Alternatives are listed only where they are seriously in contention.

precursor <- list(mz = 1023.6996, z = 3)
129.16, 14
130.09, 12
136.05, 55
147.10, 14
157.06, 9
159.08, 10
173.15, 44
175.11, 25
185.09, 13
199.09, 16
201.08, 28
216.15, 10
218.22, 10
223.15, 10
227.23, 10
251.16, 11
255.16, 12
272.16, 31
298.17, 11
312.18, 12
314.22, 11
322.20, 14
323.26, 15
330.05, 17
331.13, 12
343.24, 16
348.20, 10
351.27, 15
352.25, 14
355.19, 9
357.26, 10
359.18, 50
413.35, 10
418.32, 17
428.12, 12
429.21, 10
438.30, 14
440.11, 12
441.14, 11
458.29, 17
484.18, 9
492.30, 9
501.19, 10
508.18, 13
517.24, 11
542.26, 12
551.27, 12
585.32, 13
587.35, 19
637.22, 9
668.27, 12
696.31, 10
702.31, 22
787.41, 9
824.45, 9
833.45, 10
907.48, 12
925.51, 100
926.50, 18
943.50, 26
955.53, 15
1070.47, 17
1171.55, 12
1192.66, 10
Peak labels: none
Best candidate: no reliable match

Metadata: The sample was taken from Mus musculus. Note that the instrument was Orbitrap Fusion Lumos. The fragment scans are low resolution (about ±0.5 m/z).